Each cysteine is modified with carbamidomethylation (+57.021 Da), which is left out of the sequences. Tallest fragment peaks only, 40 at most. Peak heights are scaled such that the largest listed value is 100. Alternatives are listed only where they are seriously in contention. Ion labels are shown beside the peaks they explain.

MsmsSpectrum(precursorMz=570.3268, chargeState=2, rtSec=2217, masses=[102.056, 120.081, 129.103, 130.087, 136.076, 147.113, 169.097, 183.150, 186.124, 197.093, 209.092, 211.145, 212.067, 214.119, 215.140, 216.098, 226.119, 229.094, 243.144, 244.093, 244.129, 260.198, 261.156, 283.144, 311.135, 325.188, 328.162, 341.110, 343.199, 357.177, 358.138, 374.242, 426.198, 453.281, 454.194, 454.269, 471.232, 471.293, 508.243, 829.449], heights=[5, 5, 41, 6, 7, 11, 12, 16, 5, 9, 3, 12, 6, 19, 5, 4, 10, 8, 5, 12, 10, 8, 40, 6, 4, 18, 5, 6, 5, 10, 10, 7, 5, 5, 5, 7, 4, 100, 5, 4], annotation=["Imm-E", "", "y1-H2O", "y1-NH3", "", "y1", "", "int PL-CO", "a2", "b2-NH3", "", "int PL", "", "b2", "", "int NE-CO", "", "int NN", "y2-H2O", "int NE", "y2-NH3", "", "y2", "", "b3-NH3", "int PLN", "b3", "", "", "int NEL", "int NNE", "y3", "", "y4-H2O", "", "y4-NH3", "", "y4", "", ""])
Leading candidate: VNNELVPLNK - near certain
Molecular formula: C50H86N14O16
Monoisotopic mass: 1138.6346 Da
Explained intensity: 79%
Cleavages seen: 6 of 9
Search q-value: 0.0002
From protein: AAA+ ATPase domain-containing protein (HMPREF9195_02261, A0AA87NSS3)
Position in protein: 41-50
Order not fixed by the main ion series: V1-N2, E4-V6

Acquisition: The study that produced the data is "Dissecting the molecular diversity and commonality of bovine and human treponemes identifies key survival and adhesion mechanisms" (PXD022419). The proteins were cleaved with trypsin. Spectra were acquired on Q Exactive.